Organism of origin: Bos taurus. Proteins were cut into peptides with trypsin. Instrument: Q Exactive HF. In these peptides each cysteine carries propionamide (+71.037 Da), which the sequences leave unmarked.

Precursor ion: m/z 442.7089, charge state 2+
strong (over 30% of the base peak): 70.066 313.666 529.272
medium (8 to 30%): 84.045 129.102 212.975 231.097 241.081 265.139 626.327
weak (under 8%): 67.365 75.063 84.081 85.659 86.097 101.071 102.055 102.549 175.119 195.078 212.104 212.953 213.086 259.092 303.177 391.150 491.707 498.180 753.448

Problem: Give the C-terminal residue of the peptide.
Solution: Arginine, i.e. R.

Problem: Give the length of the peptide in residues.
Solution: Residues: 7.

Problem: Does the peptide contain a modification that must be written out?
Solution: No modifications to list.

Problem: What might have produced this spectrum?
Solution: EEPPEQR
Probability: 95%
Could also be: n/a

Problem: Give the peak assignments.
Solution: 175.119 y1 | 303.177 y2 | 529.272 y4 | 265.139 y4²⁺ | 626.327 y5 | 313.666 y5²⁺ | 259.092 b2 | 241.081 b2-H2O | 102.055 a1 | 231.097 a2 | 70.066 imm(P) | 84.045 imm(E-H2O) | 101.071 imm(Q)

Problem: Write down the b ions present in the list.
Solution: b2.

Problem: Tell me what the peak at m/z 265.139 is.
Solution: Assignment for m/z 265.139: y4²⁺, i.e. the last 4 residues (PEQR), charge 2+.

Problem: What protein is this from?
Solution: PITH domain-containing protein 1 (PITHD1, A0AAA9TW98), residues 19 to 25.

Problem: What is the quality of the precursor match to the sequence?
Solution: Calculated m/z 442.7091 implies an error of -0.4 ppm.